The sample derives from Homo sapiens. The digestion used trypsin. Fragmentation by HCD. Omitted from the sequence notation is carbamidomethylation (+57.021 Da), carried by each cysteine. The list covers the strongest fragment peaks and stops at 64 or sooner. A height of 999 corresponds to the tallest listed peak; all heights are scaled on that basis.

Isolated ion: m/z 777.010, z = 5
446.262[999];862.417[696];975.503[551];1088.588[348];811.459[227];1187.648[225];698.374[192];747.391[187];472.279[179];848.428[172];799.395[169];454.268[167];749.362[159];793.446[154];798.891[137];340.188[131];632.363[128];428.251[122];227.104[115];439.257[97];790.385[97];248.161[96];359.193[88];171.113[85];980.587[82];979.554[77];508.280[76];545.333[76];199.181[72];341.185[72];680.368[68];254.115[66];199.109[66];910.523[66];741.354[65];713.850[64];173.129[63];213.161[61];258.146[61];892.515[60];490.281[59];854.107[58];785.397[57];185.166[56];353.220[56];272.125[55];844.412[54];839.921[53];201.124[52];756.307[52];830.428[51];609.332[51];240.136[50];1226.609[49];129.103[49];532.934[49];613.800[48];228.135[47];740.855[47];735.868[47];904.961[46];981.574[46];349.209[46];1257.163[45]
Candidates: {"LGSLTPEIVSTPSSPEEEDKSILNAVVLIDDSVPTTK": "fairly confident, 90%"}
PTMs: none; Chemical formula: C169H282N40O63; Calculated mass: 3880.0092 Da; Intensity explained: 75%; Taxon: Homo sapiens; Neutral mass: 3880.014 Da
Peak annotations: 446.262: y4, 862.417: y8, 975.503: y9, 1088.588: y10, 811.459: b8, 1187.648: y11, 698.374: b7, 747.391: y7, 472.279: b5, 454.268: b5-H2O, 793.446: b8-H2O, 340.188: internal-PEI, 632.363: y6, 428.251: y4-H2O, 227.104: internal-PE, 439.257: internal-PEIV, 248.161: y2, 359.193: internal-GSLT, 171.113: b2, 979.554: b10-H2O, 545.333: y5, 680.368: b7-H2O, 254.115: internal-PSS-H2O, 199.109: internal-TP, 910.523: b9, 173.129: internal-SL-CO, 213.161: internal-IV, 258.146: b3, 892.515: b9-H2O, 185.166: internal-IV-CO, 353.220: b4-H2O, 272.125: internal-PSS, 844.412: y8-H2O, 201.124: internal-SL, 240.136: b3-H2O, 129.103: y1-H2O, 228.135: internal-LN, 349.209: y3